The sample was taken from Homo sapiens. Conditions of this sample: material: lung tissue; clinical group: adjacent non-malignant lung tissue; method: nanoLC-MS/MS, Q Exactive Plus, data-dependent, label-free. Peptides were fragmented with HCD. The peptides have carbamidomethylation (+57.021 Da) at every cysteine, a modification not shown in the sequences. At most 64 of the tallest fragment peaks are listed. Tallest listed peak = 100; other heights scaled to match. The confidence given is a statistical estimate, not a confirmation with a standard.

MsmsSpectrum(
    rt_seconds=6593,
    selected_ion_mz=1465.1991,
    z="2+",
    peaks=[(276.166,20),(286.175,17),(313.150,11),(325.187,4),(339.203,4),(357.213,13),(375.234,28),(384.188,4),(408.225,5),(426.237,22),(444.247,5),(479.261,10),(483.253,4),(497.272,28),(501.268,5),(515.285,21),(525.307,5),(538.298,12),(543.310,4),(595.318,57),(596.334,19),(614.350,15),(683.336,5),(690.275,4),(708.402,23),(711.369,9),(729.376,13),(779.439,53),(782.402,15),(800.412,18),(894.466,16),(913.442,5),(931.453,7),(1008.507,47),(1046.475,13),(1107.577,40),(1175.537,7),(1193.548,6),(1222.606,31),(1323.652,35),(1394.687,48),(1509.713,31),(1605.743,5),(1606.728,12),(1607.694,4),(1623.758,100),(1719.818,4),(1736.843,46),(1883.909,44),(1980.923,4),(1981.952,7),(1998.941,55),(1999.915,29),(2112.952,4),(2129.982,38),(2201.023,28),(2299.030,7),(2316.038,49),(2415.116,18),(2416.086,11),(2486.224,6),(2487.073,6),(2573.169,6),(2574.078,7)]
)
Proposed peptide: TALASAVDAMDFINDATDVNDALGYVTR
Est. probability: 99%
Modified residues: none
Chemical formula: C125H197N33O46S
Explained intensity: 89%
Backbone bonds with an ion: 24 of 27
Protein match: Collagen alpha-1(VI) chain (COL6A1, P12109)
Position in protein: 898-925
Fragment assignments: 1623.758 -> y15 | 595.318 -> y5 | 1998.941 -> y18 | 779.439 -> y7 | 2316.038 -> y21 | 1394.687 -> y13 | 1008.507 -> y9 | 1736.843 -> y16 | 1883.909 -> y17 | 1107.577 -> y10 | 2129.982 -> y19 | 1323.652 -> y12 | 1509.713 -> y14 | 1222.606 -> y11 | 375.234 -> y3 | 2201.023 -> y20 | 497.272 -> b6-18 | 708.402 -> y6 | 426.237 -> b5-18 | 515.285 -> b6 | 276.166 -> y2 | 596.334 -> b7-18 | 2415.116 -> y22 | 800.412 -> b9 | 286.175 -> b3 | 894.466 -> y8 | 614.350 -> b7 | 782.402 -> b9-18 | 729.376 -> b8 | 1046.475 -> b11 | 357.213 -> b4 | 1606.728 -> b16 | 538.298 -> y4 | 711.369 -> b8-18 | 931.453 -> b10 | 1175.537 -> b12-18 | 2299.030 -> y21-17 | 2573.169 -> y24 | 1193.548 -> b12 | 1605.743 -> y15-18 | 913.442 -> b10-18 | 444.247 -> b5 | 2112.952 -> y19-17 | 339.203 -> b4-18 | 1980.923 -> y18-18 | 1719.818 -> y16-17